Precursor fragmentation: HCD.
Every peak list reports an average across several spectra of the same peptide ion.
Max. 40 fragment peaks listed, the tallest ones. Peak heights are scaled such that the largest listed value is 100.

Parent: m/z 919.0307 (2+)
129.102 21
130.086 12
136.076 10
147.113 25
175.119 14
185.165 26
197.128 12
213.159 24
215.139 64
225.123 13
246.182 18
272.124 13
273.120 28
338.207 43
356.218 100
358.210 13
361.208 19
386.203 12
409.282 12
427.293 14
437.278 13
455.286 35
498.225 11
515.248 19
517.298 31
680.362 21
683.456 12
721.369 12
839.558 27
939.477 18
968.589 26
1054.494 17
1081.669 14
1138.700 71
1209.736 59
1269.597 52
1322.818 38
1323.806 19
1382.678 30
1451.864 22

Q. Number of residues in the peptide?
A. A total of 18 residues.

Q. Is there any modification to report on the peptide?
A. Modifications to report: none.

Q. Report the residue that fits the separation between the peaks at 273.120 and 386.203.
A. The two peaks differ by 113.083; this matches leucine or isoleucine (L/I), residue mass 113.084.

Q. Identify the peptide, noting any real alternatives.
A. ASNLELAGLEGVRPLVAK
Certainty: 0.98

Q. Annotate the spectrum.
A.
129.102	y1-H2O
130.086	y1-NH3
147.113	y1
273.120	b3
338.207	int(LEL-H2O)
356.218	int(LEL)
358.210	a4
386.203	b4
498.225	b5-NH3
515.248	b5
683.456	y6
839.558	y8
968.589	y9
1081.669	y10
1138.700	y11
1209.736	y12
1322.818	y13
1323.806	y13 iso1
1451.864	y14

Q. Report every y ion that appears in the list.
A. y1, y6, y8, y9, y10, y11, y12, y13 and y14.

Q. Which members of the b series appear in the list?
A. b3, b4 and b5.